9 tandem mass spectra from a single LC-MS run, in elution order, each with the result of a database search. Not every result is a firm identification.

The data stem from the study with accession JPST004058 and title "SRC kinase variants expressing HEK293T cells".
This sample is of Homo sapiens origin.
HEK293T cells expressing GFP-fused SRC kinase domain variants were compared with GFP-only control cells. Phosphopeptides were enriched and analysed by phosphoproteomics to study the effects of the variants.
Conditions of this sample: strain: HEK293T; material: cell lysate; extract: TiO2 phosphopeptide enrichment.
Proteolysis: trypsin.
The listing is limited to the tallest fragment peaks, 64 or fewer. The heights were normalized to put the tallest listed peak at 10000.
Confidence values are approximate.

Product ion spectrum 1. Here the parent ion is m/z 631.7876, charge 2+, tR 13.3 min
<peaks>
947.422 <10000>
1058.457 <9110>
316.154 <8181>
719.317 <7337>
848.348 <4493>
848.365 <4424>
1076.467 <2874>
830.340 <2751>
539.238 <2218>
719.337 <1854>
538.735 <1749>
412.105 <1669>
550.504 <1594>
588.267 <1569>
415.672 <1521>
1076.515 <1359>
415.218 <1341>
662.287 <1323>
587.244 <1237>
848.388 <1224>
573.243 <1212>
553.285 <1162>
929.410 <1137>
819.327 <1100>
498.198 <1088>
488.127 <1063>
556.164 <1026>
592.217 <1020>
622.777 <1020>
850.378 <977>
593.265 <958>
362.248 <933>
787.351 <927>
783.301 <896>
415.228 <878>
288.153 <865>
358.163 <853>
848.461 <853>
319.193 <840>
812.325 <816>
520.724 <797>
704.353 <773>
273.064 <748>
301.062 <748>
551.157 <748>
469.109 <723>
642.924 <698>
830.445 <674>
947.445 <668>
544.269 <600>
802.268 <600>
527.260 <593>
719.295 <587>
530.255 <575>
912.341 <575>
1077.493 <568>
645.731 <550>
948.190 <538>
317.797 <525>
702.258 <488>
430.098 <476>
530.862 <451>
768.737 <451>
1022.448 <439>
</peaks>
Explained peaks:
ion	m/z
y5	662.29
y6	719.32
y7	848.35
y8	947.42
y9	1076.47
y9(2+)	538.74
y10(2+)	588.27
b3	316.15
b4	415.22
b5	544.27
y7-H2O	830.34
y7-H2O(2+)	415.67
y8-H2O	929.41
y9-H2O	1058.46
a3	288.15
precursor-H2O(2+)	622.78
internal-EVE	358.16
internal-EGY[Phospho]	430.10
y9(2+) isotope	539.24
Possible peptides:
- SVEVEGY[Phospho]GSKK, high, 99%
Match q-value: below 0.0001

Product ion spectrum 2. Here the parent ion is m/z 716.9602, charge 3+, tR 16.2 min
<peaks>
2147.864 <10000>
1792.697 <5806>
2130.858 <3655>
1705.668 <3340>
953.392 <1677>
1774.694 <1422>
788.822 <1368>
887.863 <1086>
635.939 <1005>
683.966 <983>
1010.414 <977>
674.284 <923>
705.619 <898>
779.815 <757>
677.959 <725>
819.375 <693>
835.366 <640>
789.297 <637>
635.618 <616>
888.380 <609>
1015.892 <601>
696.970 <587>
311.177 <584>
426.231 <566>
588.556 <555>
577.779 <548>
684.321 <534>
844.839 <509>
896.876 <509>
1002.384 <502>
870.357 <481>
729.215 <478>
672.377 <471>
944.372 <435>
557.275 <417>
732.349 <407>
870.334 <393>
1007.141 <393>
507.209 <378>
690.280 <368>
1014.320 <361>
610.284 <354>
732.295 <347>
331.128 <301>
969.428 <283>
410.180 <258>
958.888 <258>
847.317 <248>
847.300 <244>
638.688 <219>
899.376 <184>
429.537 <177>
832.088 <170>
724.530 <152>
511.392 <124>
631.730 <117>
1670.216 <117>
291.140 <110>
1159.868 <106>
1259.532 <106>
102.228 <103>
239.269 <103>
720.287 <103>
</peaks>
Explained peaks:
ion	m/z
y7	732.35
y8	819.38
y11(2+)	674.28
y13(2+)	788.82
y14	1705.67
y15	1792.70
y16(2+)	953.39
y17(2+)	1010.41
b16(2+)	944.37
y13-H2O(2+)	779.82
y15-H2O	1774.69
Possible peptides:
- ENISENDREY[Phospho]SGDAQVDK, high, 99%
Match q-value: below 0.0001

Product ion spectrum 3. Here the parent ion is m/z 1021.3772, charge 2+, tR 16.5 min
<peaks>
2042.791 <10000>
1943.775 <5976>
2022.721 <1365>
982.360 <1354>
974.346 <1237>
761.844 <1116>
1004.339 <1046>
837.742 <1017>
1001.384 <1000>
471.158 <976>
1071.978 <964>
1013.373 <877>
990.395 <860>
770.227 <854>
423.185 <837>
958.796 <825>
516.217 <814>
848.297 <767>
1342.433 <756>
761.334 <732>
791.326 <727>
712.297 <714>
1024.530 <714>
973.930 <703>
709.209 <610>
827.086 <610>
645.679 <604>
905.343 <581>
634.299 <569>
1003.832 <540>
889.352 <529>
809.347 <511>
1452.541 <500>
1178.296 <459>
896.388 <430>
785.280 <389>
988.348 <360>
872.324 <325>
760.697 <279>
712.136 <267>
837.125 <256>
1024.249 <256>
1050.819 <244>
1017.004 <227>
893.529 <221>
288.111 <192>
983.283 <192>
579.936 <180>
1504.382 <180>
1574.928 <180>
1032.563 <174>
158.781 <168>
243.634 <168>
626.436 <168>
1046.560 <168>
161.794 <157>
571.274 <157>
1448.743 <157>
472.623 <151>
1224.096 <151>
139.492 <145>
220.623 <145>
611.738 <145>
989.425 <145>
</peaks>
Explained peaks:
ion	m/z
y3	471.16
y7	785.28
y8	872.32
b4	423.19
y9-H3PO4	889.35
b7-NH3	791.33
Possible peptides:
- TSFSQEQSC[Carbamidomethyl]DSAGEGS[Phospho]ER, fairly high, 90%
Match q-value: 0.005

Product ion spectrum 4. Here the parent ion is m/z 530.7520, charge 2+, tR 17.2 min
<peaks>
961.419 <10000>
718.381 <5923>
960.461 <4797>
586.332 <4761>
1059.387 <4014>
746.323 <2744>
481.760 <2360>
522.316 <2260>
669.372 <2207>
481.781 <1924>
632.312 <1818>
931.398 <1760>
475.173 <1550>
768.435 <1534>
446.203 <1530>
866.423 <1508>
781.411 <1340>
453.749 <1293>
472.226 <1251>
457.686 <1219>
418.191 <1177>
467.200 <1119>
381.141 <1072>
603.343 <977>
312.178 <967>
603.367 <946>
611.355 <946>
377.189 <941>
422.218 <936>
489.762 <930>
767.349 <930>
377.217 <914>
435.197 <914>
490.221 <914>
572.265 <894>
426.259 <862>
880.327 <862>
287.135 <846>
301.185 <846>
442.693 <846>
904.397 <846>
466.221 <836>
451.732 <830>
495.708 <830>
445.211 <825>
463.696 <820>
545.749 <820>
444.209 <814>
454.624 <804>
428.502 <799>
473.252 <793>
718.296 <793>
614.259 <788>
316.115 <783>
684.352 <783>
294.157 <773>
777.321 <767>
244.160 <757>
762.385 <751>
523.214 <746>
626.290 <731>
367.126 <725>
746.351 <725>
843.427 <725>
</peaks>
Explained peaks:
ion	m/z
y5	586.33
y6	767.35
y7	866.42
b3	294.16
b4	475.17
y6-H3PO4	669.37
y7-H3PO4	768.44
b4-H3PO4	377.19
precursor-H3PO4(2+)	481.76
Possible peptides:
- GHVT[Phospho]PNLSR, fairly high, 90%
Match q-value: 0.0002

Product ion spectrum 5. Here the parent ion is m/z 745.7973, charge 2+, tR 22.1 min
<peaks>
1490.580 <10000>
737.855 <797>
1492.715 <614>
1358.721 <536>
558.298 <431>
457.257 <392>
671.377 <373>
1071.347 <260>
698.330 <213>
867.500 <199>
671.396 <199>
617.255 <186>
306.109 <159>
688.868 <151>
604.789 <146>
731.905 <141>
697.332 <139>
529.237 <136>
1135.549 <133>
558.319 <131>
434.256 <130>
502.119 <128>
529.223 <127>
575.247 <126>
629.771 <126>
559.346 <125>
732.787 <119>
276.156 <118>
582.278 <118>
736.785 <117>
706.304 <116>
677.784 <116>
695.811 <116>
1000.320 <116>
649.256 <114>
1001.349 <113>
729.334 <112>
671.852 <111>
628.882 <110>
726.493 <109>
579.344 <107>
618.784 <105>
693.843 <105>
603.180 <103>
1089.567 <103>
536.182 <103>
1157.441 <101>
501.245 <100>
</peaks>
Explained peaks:
ion	m/z
b6	1000.32
b7	1071.35
b7(2+)	536.18
precursor-H2O(2+)	736.79
precursor	1490.58
Possible peptides:
- Y[Phospho]RVEY[Phospho]EALC[Carbamidomethyl]K, low, 60%

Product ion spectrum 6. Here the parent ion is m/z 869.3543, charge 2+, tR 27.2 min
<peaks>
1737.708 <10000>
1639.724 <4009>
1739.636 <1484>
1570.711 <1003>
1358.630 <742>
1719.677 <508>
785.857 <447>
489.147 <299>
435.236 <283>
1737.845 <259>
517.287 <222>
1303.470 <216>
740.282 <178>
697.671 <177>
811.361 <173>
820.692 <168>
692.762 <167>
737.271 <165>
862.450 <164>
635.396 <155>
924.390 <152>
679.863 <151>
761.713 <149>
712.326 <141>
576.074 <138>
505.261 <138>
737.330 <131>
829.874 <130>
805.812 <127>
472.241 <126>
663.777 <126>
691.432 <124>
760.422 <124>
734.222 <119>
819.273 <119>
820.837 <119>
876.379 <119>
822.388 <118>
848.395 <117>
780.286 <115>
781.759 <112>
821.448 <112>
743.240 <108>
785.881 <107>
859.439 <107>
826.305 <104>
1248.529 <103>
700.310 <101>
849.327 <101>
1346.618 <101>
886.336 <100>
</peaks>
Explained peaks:
ion	m/z
y3	435.24
y7	862.45
y10	1358.63
y11(2+)	737.33
y12	1570.71
y12(2+)	785.86
b10	1303.47
precursor	1737.71
Possible peptides:
- S[Phospho]PDPY[Phospho]RLAQDPYR, fairly high, 90%
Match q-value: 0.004

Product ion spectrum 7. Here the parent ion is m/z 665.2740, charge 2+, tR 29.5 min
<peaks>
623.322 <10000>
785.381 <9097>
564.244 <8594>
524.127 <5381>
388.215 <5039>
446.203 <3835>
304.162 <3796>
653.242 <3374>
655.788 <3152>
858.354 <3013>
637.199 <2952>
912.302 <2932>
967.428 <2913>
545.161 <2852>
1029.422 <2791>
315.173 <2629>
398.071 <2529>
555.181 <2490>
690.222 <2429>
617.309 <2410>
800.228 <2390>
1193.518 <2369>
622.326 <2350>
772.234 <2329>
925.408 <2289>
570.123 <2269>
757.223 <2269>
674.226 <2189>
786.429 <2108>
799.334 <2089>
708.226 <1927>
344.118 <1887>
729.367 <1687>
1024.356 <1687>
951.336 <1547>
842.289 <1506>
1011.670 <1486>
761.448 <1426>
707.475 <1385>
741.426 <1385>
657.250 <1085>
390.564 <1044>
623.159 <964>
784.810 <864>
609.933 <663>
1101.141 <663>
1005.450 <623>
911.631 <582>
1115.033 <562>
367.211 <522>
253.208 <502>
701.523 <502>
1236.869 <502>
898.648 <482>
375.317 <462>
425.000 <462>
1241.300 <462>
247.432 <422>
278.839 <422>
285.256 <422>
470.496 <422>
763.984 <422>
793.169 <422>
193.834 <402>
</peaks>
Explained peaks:
ion	m/z
y4	388.22
y6	622.33
y7	785.38
y9(2+)	564.24
b4	545.16
b5	708.23
b5-H2O	690.22
Possible peptides:
- SDVY[Phospho]YFSPSGK, fairly high, 90%

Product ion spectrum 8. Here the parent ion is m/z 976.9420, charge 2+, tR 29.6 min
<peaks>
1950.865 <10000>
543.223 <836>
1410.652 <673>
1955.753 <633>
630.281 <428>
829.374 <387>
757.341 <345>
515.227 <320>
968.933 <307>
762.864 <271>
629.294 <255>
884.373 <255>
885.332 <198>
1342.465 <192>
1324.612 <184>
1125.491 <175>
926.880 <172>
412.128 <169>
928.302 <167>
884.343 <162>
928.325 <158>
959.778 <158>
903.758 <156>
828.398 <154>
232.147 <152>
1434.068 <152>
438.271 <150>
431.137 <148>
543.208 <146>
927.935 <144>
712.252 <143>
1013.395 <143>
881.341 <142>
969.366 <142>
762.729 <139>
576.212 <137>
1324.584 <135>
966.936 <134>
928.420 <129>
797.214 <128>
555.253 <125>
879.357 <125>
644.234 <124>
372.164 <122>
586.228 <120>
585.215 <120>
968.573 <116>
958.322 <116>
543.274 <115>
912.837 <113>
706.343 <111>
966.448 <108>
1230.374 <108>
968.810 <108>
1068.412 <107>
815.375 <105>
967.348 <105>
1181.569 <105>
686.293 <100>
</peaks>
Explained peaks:
ion	m/z
y6	629.29
y8	828.40
y13	1410.65
b4	543.22
b7	884.34
b9	1125.49
b11	1324.58
y5-NH3	555.25
y11-NH3	1181.57
b3-H2O	412.13
a4	515.23
Possible peptides:
- VSY[Phospho]IPDEQIAQGPENGR, fairly high, 90%

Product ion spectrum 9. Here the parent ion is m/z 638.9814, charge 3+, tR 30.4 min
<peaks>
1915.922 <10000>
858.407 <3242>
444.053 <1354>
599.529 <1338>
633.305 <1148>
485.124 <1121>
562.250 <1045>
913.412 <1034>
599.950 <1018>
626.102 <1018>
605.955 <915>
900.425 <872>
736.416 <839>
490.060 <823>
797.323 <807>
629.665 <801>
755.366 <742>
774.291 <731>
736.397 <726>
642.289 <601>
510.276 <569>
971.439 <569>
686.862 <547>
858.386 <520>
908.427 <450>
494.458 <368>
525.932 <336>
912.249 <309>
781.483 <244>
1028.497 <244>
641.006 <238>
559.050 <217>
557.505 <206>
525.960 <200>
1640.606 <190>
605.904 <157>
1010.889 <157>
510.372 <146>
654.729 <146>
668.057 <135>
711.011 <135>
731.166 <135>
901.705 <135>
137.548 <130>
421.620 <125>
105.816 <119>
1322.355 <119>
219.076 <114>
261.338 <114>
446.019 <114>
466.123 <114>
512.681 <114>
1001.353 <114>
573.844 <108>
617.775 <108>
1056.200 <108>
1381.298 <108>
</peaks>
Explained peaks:
ion	m/z
y13(2+)	686.86
y14(2+)	736.40
y16(2+)	908.43
y16(3+)	605.96
b5	642.29
b6	755.37
precursor-NH3(3+)	633.31
Possible peptides:
- VTY[Phospho]VVIGDGRDEEIAAK, fairly high, 85%